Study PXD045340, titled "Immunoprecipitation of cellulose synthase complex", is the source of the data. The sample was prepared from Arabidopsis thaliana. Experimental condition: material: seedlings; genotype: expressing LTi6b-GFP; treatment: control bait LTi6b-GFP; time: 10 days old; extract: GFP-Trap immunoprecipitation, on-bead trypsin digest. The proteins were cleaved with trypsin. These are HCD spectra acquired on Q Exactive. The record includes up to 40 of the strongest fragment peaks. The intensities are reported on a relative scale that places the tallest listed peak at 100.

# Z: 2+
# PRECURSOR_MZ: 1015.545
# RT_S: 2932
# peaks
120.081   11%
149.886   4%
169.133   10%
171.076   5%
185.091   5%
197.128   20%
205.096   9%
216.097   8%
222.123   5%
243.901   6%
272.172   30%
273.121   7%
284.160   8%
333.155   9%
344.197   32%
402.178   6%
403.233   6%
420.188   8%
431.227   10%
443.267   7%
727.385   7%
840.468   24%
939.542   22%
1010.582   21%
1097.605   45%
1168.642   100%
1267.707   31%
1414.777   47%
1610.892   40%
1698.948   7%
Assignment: FGQSPVFVASAVLQNGGVPR (99%)
Mods: none | Formula: C92H144N26O26 | Explained intensity: 94% | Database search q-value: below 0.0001 | Observed mass: 2029.075 Da
Fragment ions: 120.081 = imm F, 169.133 = PV-CO internal, 185.091 = SP internal, 197.128 = PV internal, 205.096 = b2, 216.097 = QS internal, 272.172 = y2, 273.121 = GQS internal, 284.160 = SPV internal, 333.155 = b3, 344.197 = PVF internal, 402.178 = b4-H2O, 420.188 = b4, 431.227 = SPVF internal, 443.267 = PVFV internal, 727.385 = y7, 840.468 = y8, 939.542 = y9, 1010.582 = y10, 1097.605 = y11, 1168.642 = y12, 1267.707 = y13, 1414.777 = y14, 1610.892 = y16